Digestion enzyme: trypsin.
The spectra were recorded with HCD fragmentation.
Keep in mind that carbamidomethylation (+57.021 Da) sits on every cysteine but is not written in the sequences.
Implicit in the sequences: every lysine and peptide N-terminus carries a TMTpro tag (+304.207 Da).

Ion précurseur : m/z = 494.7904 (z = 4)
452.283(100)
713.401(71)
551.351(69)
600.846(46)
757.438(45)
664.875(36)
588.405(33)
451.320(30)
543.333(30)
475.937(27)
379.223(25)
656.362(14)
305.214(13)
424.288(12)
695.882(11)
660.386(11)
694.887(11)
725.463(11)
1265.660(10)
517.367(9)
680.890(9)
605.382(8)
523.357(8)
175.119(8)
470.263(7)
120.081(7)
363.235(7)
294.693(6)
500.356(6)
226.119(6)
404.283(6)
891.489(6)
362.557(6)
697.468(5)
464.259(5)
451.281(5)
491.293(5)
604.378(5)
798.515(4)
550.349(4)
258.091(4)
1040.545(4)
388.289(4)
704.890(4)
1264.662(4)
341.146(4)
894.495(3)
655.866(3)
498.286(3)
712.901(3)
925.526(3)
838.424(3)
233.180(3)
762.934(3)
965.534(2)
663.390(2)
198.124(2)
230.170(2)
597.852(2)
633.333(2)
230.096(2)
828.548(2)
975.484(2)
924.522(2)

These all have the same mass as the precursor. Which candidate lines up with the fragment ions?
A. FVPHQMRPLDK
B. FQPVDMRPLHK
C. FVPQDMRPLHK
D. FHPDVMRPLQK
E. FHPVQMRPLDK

Best fit: C
Totals of matched b and y ions: 8 for A, 10 for B, 14 for C, 3 for D and 4 for E.

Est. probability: 99%
Assignments: y1 = 451.320 | y2 2+ = 294.693 | y4 = 798.515 | y6 2+ = 543.333 | y6 3+ = 362.557 | y7 2+ = 600.846 | y8 2+ = 664.875 | y9 2+ = 713.401 | y9 3+ = 475.937 | y10 2+ = 762.934 | b1 = 452.283 | b2 = 551.351 | b5 = 891.489 | b9 2+ = 694.887 | y8-H2O 2+ = 655.866 | y8-NH3 2+ = 656.362 | y9-NH3 2+ = 704.890 | a1 = 424.288 | a2 = 523.357 | int(PQ-CO) = 198.124 | int(PQ) = 226.119 | int(PQD) = 341.146 | int(MRPL) = 498.286 | immonium F = 120.081 | whole tag = 305.214